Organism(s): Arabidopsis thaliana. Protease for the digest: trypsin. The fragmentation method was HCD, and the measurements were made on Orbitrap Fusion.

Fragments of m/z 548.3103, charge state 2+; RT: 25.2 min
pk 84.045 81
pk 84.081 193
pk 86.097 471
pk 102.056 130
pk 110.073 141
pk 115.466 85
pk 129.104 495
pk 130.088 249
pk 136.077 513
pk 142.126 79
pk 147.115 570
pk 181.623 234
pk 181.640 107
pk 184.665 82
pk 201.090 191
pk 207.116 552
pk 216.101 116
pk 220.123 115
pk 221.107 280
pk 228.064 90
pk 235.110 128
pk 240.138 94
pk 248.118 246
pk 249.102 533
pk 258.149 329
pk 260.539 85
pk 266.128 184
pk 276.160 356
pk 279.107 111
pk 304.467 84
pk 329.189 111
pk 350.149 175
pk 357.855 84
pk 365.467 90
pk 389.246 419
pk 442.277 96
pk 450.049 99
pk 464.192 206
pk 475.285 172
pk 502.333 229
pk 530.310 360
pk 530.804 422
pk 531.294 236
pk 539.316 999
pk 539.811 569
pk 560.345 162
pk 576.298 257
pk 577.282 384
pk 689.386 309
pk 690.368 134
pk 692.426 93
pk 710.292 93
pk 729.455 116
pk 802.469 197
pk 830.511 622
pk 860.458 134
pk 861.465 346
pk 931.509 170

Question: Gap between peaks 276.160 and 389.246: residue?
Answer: Measured gap 113.086 versus residue mass 113.084: a match to leucine or isoleucine (L/I).

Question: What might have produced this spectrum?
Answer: QHTNIILEK - 99%

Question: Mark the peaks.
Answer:
  539.316 precursor-H2O++
  830.511 y7
  147.115 y1
  539.811 precursor-NH3++
  249.102 b2-NH3
  129.104 y1-H2O
  86.097 immonium L/I
  389.246 y3
  577.282 b5-NH3
  276.160 y2
  258.149 y2-H2O
  689.386 b6-H2O
  576.298 b5-H2O
  130.088 y1-NH3
  248.118 b2-H2O
  502.333 y4
  464.192 b4-NH3
  802.469 b7-H2O
  84.081 immonium K-NH3
  266.128 b2
  350.149 b3-NH3
  475.285 y8-H2O++
  931.509 b8-H2O
  110.073 immonium H
  690.368 b6-NH3
  102.056 immonium E
  729.455 y6
  216.101 TN internal
  329.189 TNI internal
  84.045 immonium E-H2O

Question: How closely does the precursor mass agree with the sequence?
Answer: The error is -2.2 ppm, given a calculated m/z of 548.3115.